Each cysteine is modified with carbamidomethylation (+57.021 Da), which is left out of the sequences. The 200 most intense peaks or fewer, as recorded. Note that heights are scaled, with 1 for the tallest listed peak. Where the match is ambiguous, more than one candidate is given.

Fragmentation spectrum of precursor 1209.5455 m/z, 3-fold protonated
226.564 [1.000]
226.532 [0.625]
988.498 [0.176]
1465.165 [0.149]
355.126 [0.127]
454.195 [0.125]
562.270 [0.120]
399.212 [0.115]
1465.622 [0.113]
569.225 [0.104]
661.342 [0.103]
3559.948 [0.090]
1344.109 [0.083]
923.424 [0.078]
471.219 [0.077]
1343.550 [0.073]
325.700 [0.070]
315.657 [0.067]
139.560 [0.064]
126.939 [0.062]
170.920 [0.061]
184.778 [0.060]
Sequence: QGADVDIGANPSAEDQDEGVEDGAAQVNNVVYSHR
Estimated confidence: 0.60
Labelled peaks:
m/z 399.212: y3
m/z 562.270: y4
m/z 661.342: y5
m/z 988.498: y8
m/z 471.219: b5
m/z 355.126: b4-NH3
m/z 454.195: b5-NH3
m/z 569.225: b6-NH3
m/z 923.424: b10-H2O

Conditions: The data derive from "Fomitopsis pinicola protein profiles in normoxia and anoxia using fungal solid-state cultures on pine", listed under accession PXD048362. The sample originates from Fomitopsis pinicola. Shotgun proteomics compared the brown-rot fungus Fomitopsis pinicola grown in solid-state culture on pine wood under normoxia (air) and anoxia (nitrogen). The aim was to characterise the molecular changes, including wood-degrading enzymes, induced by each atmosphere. The protein sample was treated with trypsin for digestion. Instrument | Orbitrap Exploris 480.